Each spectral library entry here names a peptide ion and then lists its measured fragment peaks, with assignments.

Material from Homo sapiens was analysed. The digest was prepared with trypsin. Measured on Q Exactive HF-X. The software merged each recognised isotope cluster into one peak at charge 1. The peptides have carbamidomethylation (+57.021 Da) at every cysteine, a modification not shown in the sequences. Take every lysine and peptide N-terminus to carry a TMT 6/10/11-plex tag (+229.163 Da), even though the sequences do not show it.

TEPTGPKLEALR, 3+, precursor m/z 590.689
110.071 (rel. 4)
158.092 (rel. 4) = y1-NH3
173.150 (rel. 3)
175.119 (rel. 22) = y1
230.170 (rel. 23) = intact tag
248.181 (rel. 3)
271.177 (rel. 3) = y2-NH3
303.223 (rel. 3) = a1
331.218 (rel. 7) = b1
359.240 (rel. 9) = y3
376.276 (rel. 7)
432.266 (rel. 5) = a2
460.260 (rel. 18) = b2
573.357 (rel. 7)
574.341 (rel. 11)
585.020 (rel. 3)
658.361 (rel. 2) = b4
715.383 (rel. 3) = b5
798.973 (rel. 3)
1055.677 (rel. 4) = y7
1112.698 (rel. 6) = y8
1151.681 (rel. 3) = b7-H2O
1155.680 (rel. 8)
1169.695 (rel. 10) = b7
1282.777 (rel. 5) = b8
1310.799 (rel. 33) = y10
1383.825 (rel. 3) = a9
1411.821 (rel. 17) = b9
1439.842 (rel. 7) = y11
1454.804 (rel. 3)
1455.867 (rel. 3)
1458.812 (rel. 10)
1482.858 (rel. 11) = b10
1541.893 (rel. 6)
1569.907 (rel. 3)
1594.910 (rel. 3)
1597.916 (rel. 5)
1614.934 (rel. 73)
1726.025 (rel. 7)
1770.053 (rel. 100) = precursor
Confidence: near certain